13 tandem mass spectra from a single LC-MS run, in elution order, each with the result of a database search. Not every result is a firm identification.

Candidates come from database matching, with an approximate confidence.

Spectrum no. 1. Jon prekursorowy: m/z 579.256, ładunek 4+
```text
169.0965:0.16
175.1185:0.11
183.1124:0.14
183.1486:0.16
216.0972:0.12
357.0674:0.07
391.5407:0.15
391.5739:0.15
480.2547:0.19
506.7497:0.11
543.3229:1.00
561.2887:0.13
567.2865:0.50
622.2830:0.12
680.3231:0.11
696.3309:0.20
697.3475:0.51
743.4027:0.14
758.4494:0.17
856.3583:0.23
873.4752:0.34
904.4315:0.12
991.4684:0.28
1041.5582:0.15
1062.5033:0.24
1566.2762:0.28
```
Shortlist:
#1 PINQDHHIGAC[Carbamidomethyl]SQC[Carbamidomethyl]ESGTFR, 90%
Bonds covered: 7 of 19; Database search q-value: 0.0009
Ions assigned:
m/z 175.1185: y1
m/z 183.1486: a2
m/z 480.2547: y4
m/z 506.7497: b9 2+
m/z 567.2865: y5
m/z 622.2830: b11 2+
m/z 696.3309: y6
m/z 856.3583: y7

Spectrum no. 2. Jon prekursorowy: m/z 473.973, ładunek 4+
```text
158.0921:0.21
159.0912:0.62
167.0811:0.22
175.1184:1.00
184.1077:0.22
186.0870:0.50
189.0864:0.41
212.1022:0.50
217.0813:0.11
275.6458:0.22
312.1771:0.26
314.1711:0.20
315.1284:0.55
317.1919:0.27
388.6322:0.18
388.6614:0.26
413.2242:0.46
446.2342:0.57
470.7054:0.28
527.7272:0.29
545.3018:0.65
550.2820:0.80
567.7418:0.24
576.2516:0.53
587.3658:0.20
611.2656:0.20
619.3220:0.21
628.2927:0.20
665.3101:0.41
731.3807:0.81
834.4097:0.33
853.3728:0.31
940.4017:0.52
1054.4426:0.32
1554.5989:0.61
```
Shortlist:
#1 NAELEAIPNSGMDHTHR via the M+1 peak, 99%
Bonds covered: 12 of 16; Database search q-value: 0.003; Protein match: Choline transporter-like protein (SLC44A1, A0AAA9T4C9)
Ions assigned:
m/z 158.0921: a2
m/z 175.1184: y1
m/z 184.1077: int PN-CO
m/z 186.0870: b2
m/z 212.1022: int PN
m/z 275.6458: y4 2+
m/z 312.1771: y2
m/z 314.1711: int AEL
m/z 315.1284: b3
m/z 413.2242: y3
m/z 470.7054: y8 2+
m/z 527.7272: y9 2+
m/z 550.2820: y4
m/z 567.7418: y10-NH3 2+
m/z 576.2516: y10 2+
m/z 611.2656: b6-NH3
m/z 628.2927: b6
m/z 665.3101: y5
m/z 853.3728: y7
m/z 940.4017: y8
m/z 1054.4426: y9

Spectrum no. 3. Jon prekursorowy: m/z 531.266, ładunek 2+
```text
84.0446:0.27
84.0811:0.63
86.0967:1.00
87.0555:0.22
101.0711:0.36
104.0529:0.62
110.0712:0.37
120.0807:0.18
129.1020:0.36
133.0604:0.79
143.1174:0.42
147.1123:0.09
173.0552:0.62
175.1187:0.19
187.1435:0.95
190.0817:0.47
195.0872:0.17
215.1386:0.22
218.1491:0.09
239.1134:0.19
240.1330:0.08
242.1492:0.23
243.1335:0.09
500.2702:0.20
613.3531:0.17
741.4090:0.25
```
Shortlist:
#1 KELELQMGN, 99%
Bonds covered: 5 of 8; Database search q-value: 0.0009; Protein match: Thyroxine-binding globulin (SERPINA7, Q9TT36)
Ions assigned:
m/z 84.0446: E-H2O immonium
m/z 84.0811: K-NH3 immonium
m/z 86.0967: L/I immonium
m/z 87.0555: N immonium
m/z 101.0711: Q immonium
m/z 104.0529: M immonium
m/z 133.0604: y1
m/z 173.0552: y2-NH3
m/z 190.0817: y2
m/z 215.1386: int EL-CO
m/z 240.1330: b2-H2O
m/z 242.1492: int LQ
m/z 243.1335: int EL
m/z 500.2702: b4
m/z 613.3531: b5
m/z 741.4090: b6

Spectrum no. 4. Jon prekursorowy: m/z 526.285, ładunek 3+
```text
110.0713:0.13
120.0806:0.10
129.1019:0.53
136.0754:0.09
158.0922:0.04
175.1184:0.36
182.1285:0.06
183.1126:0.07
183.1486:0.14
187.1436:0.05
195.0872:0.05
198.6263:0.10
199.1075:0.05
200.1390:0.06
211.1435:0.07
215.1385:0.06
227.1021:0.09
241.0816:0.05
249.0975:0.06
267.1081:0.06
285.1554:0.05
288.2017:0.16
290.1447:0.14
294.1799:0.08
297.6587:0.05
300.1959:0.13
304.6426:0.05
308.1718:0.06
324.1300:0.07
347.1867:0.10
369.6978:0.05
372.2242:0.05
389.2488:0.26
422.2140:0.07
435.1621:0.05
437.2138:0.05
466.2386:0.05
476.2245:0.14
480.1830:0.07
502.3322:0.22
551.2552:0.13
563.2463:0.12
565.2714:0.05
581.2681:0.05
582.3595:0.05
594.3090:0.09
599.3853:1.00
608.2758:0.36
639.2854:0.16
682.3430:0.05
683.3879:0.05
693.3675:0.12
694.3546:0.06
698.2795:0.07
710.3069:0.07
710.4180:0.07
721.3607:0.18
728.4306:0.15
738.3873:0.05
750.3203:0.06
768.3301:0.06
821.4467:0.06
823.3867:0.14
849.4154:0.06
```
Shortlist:
#1 [Carbamidomethyl]-VQHEGLQEPLTLR, 75%
#2 something else, 25%
Ions assigned:
m/z 110.0713: H immonium
m/z 129.1019: a1
m/z 158.0922: y1-NH3
m/z 175.1184: y1
m/z 183.1486: int PL-CO
m/z 187.1436: int LT-CO
m/z 199.1075: int EP-CO
m/z 211.1435: int PL
m/z 215.1385: int LT
m/z 227.1021: int EP
m/z 249.0975: int HE-H2O
m/z 267.1081: int HE
m/z 285.1554: b2
m/z 288.2017: y2
m/z 300.1959: y5 2+
m/z 304.6426: b5 2+
m/z 324.1300: int HEG
m/z 372.2242: y3-NH3
m/z 389.2488: y3
m/z 422.2140: b3
m/z 437.2138: int HEGL
m/z 502.3322: y4
m/z 551.2552: b4
m/z 582.3595: y5-NH3
m/z 599.3853: y5
m/z 608.2758: b5
m/z 693.3675: a6
m/z 710.4180: y6-H2O
m/z 721.3607: b6
m/z 728.4306: y6
m/z 849.4154: b7

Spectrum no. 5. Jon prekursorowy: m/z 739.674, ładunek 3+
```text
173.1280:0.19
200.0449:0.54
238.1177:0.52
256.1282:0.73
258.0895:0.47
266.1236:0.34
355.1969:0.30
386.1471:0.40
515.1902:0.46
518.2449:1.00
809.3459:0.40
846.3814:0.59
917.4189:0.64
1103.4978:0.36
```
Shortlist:
#1 ATTVAGVPC[Carbamidomethyl]QEWAAQEPHQH, 90%
Bonds covered: 5 of 19; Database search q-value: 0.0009; Protein match: Plasminogen (PLG, P06868)
Ions assigned:
m/z 256.1282: b3-H2O
m/z 258.0895: int PC[Carbamidomethyl]
m/z 266.1236: y2-H2O
m/z 355.1969: b4-H2O
m/z 386.1471: int PC[Carbamidomethyl]Q
m/z 515.1902: int PC[Carbamidomethyl]QE
m/z 518.2449: y4
m/z 809.3459: y13 2+
m/z 846.3814: y7
m/z 917.4189: y8
m/z 1103.4978: y9

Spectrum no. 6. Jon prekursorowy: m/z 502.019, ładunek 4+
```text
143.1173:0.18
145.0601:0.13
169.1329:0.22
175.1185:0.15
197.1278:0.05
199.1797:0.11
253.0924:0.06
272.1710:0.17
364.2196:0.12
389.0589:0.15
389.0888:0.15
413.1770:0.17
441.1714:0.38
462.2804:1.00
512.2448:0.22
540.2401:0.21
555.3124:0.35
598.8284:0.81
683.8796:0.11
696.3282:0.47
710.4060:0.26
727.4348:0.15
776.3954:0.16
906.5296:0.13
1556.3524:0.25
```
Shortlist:
#1 STDHVVGISGEPVWLRPR, 99%
Bonds covered: 10 of 17; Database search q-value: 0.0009; Protein match: CD244 molecule (CD244, A0A3Q1MLQ3)
Ions assigned:
m/z 145.0601: int SG
m/z 169.1329: int PV-CO
m/z 175.1185: y1
m/z 197.1278: int PV
m/z 253.0924: int DH
m/z 272.1710: y2
m/z 364.2196: y5 2+
m/z 413.1770: a4
m/z 441.1714: b4
m/z 462.2804: y7 2+
m/z 512.2448: a5
m/z 540.2401: b5
m/z 555.3124: y9 2+
m/z 598.8284: y10 2+
m/z 683.8796: y12 2+
m/z 696.3282: b7
m/z 710.4060: y5-NH3
m/z 727.4348: y5
m/z 906.5296: y7-NH3

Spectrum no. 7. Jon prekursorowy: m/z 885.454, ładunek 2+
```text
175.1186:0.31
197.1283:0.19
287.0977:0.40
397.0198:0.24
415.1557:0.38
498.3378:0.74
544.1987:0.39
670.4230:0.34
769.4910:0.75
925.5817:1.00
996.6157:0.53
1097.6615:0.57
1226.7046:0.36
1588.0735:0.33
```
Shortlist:
#1 [Carbamidomethyl]-NDQEETAGVVATPLIR, 75%
#2 something else, 25%
Ions assigned:
m/z 175.1186: y1
m/z 287.0977: b2
m/z 415.1557: b3
m/z 498.3378: y4
m/z 544.1987: b4
m/z 670.4230: y6
m/z 769.4910: y7
m/z 925.5817: y9
m/z 996.6157: y10
m/z 1097.6615: y11
m/z 1226.7046: y12

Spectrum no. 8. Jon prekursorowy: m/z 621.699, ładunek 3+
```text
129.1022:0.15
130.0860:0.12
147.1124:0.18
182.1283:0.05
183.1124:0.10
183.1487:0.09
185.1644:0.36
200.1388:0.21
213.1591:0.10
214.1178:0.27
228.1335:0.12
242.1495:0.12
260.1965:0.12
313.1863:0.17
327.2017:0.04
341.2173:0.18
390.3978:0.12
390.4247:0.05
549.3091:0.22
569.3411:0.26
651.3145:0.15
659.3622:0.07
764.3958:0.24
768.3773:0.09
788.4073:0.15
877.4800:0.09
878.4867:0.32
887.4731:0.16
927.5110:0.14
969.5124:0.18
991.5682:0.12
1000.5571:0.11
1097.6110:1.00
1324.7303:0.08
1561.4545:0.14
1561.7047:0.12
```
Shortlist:
#1 VLQVVNLPLVERPVC[Carbamidomethyl]K, 99%
Bonds covered: 9 of 15; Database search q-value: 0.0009; Protein match: Prothrombin (F2, P00735)
Ions assigned:
m/z 129.1022: y1-H2O
m/z 130.0860: y1-NH3
m/z 147.1124: y1
m/z 185.1644: a2
m/z 200.1388: int QV-CO
m/z 213.1591: b2
m/z 214.1178: int VN
m/z 228.1335: int QV
m/z 242.1495: int LQ
m/z 313.1863: int VVN
m/z 327.2017: int QVV
m/z 341.2173: b3
m/z 549.3091: y9 2+
m/z 659.3622: y5
m/z 788.4073: y6
m/z 887.4731: y7
m/z 1000.5571: y8
m/z 1097.6110: y9
m/z 1324.7303: y11

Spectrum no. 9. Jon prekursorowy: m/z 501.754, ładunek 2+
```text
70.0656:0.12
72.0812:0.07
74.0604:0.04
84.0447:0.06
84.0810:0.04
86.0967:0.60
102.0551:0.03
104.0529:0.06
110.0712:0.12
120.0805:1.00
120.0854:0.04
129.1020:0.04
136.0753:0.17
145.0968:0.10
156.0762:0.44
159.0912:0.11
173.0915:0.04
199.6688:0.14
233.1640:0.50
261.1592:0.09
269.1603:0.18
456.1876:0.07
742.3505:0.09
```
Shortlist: unknown

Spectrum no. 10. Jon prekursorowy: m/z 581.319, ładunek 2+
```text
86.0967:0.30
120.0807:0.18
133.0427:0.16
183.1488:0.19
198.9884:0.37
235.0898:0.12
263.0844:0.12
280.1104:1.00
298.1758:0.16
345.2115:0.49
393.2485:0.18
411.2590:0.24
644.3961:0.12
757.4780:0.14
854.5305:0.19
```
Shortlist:
#1 C[Carbamidomethyl]FPLSLVPTK, 90%
Bonds covered: 4 of 9; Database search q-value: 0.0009; Protein match: Complement component C7 (C7, Q29RQ1)
Ions assigned:
m/z 86.0967: L/I immonium
m/z 120.0807: F immonium
m/z 133.0427: a1
m/z 280.1104: a2
m/z 298.1758: int PLS
m/z 345.2115: y3
m/z 411.2590: int PLSL
m/z 644.3961: y6
m/z 757.4780: y7
m/z 854.5305: y8

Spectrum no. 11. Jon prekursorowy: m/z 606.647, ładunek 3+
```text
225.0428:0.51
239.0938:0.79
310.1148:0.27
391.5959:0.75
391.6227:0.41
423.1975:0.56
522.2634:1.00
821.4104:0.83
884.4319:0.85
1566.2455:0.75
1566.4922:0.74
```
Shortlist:
#1 N[Deamidated]GHLVIEGISDTSFLSK, 85%
#2 something else, 15%
Bonds covered: 5 of 16; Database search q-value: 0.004; Protein match: DQA protein (DQA, Q95109)
Ions assigned:
m/z 310.1148: b3
m/z 423.1975: b4
m/z 522.2634: b5
m/z 821.4104: b8
m/z 884.4319: y8

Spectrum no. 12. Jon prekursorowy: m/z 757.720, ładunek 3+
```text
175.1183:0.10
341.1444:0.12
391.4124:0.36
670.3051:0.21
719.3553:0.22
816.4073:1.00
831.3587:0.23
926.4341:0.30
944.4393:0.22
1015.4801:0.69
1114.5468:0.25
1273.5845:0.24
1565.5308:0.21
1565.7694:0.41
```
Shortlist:
#1 [Carbamidomethyl]-SVTHFDSLAVIDIPGADTLDK, 25%
#2 SVTH[Carbamidomethyl]FDSLAVIDIPGADTLDK, 10%
#3 something else, 65%
The fragments leave the site open.
Ions assigned under the best match:
m/z 341.1444: int PGAD
m/z 719.3553: y7
m/z 816.4073: y8
m/z 831.3587: b7
m/z 926.4341: b8-H2O
m/z 944.4393: b8
m/z 1015.4801: b9
m/z 1114.5468: b10

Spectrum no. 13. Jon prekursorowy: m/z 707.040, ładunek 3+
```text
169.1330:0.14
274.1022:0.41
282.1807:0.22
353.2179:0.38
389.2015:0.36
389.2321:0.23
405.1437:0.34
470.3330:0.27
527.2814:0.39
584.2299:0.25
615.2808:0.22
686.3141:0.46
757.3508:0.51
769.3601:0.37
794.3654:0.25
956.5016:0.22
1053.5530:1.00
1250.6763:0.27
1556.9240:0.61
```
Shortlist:
#1 [Carbamidomethyl]-SEMPLAALPVPGEEGNPLLK, 40%
#2 something else, 60%
Ions assigned:
m/z 274.1022: b2
m/z 282.1807: int PLA
m/z 353.2179: int PLAA
m/z 405.1437: b3
m/z 470.3330: y4
m/z 527.2814: y10 2+
m/z 584.2299: int PGEEGN
m/z 615.2808: b5
m/z 686.3141: b6
m/z 757.3508: b7
m/z 956.5016: y9
m/z 1053.5530: y10

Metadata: Sample source (organism): Bos taurus. Sample details: strain: TBL20 (BL20 infected with Theileria annulata Hissar); material: extracellular vesicles from culture supernatant; treatment: Theileria annulata infection; time: 12 hours conditioning; medium: RPMI with 20% EV-depleted fetal calf serum; extract: ultracentrifugation EV pellet, tryptic digest. The peptides come from proteins digested with trypsin. Spectra from Q Exactive.